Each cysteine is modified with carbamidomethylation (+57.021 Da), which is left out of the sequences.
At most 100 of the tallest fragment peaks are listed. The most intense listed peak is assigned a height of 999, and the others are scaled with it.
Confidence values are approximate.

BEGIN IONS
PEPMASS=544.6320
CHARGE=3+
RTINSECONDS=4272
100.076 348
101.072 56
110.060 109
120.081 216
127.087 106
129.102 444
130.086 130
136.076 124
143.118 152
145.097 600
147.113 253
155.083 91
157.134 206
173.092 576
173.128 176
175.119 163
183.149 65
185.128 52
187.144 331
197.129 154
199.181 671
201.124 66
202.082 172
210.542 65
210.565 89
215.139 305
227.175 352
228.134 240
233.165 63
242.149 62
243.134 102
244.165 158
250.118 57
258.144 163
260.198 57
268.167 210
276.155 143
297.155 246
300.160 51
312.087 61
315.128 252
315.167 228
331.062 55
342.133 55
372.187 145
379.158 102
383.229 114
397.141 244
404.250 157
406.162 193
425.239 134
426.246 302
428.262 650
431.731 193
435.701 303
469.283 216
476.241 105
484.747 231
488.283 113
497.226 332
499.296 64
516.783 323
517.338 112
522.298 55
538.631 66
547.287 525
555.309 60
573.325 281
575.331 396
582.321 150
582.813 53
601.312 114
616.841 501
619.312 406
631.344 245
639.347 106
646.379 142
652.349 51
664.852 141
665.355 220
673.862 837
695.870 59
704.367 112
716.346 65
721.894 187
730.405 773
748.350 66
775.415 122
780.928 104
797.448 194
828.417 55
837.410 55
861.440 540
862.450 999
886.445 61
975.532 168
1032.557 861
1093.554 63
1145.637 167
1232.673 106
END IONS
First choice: ATLNSLGISEELKEK (prob. 99%)
Precursor error: -2.2 ppm; Order taken from the database: none
Fragment matches:
129.102	y1-H2O
130.086	y1-NH3
145.097	a2
147.113	y1
155.083	b2-H2O
173.092	b2
173.128	internal-SL-CO
187.144	internal-TL-CO
197.129	internal-TL-H2O
201.124	internal-SL
202.082	internal-NS
215.139	internal-TL
228.134	internal-LN
243.134	internal-EL
258.144	y2-H2O
268.167	b3-H2O
276.155	y2
297.155	internal-LNS-H2O
315.167	internal-LNS
372.187	internal-NSLG
404.250	y3
431.731	y7++
516.783	y9++
517.338	y4
538.631	prec-H2O+++
573.325	y10++
582.321	b6-H2O
616.841	y11++
639.347	b7-H2O
646.379	y5
664.852	y12-H2O++
665.355	y12-NH3++
673.862	y12++
721.894	y13-NH3++
730.405	y13++
775.415	y6
780.928	y14++
862.450	y7
975.532	y8
1032.557	y9
1145.637	y10
1232.673	y11

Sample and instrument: Source species: Homo sapiens. Sample details: material: cultured breast cancer cells. Fragmentation used: HCD.